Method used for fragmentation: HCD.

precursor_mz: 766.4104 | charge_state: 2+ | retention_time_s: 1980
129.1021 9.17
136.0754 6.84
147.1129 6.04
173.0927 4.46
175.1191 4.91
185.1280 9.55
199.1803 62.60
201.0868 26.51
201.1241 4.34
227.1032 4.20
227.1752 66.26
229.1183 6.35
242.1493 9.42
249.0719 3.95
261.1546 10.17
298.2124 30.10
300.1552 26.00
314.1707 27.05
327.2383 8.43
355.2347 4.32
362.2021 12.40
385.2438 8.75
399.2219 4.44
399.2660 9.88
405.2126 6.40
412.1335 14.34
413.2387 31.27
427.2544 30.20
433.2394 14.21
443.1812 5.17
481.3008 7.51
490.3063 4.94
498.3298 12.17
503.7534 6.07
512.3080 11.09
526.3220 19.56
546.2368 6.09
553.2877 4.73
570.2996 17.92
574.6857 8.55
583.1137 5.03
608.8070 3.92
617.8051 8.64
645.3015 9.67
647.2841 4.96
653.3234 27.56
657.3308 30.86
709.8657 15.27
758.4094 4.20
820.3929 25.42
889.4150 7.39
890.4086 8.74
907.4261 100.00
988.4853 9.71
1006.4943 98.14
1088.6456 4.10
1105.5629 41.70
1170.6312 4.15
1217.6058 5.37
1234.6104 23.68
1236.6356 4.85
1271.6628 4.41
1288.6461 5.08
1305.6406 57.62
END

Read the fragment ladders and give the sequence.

Given a precursor m/z of 766.4104 and a charge of 2+, the neutral mass equals 1530.806 Da.

y series, C-terminal end first, starting from the mass of water plus a proton (19.018):
y1 147.1129: +128.0951 = K
y2 261.1546: +114.0417 = N
y3 362.2021: +101.0475 = T
y4 433.2394: +71.0373 = A
y5 570.2996: +137.0602 = H
y6 657.3308: +87.0312 = S
y7 820.3929: +163.0621 = Y
y8 907.4261: +87.0332 = S
y9 1006.4943: +99.0682 = V
y10 1105.5629: +99.0686 = V
y11 1234.6104: +129.0475 = E
y12 1305.6406: +71.0302 = A
Between the last y ion and the whole peptide (MH+): 226.17 = possibly L/I + L/I

b series, N-terminal end first, starting from the mass of a proton (1.007):
b2 227.1752: +226.1679 = possibly L/I + L/I
b3 298.2124: +71.0372 = A
b4 427.2544: +129.0420 = E
b5 526.3220: +99.0676 = V
b? 1271.6628: +745.3408 = a gap, left open
End of the b ladder to MH+ - H2O: 242.14 = a gap, perhaps E + L/I, or K + N

Sequence with mass gaps: [226.1679 Da]AEVVSYSHATNK.

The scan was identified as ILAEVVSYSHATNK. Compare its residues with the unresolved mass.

Gap 226.1679 -> IL (226.168)
Its calculated mass is 1530.804 Da, and the precursor gives 1530.806.

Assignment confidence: 0.99
Fragment assignments:
mz,ion
147.1129,y_1
261.1546,y_2
362.2021,y_3
433.2394,y_4
570.2996,y_5
657.3308,y_6
820.3929,y_7
907.4261,y_8
1006.4943,y_9
503.7534,y_9++
1105.5629,y_10
553.2877,y_10++
1234.6104,y_11
617.8051,y_11++
1305.6406,y_12
653.3234,y_12++
709.8657,y_13++
227.1752,b_2
298.2124,b_3
427.2544,b_4
526.3220,b_5
1271.6628,b_12
129.1021,y_1-H2O
889.4150,y_8-H2O
988.4853,y_9-H2O
608.8070,y_11-H2O++
199.1803,a_2
498.3298,a_5
173.0927,int AT
185.1280,int LA
201.0868,int AE
201.1241,int EV-CO
229.1183,int EV
300.1552,int AEV
314.1707,int LAE
399.2219,int AEVV
413.2387,int LAEV
136.0754,Imm-Y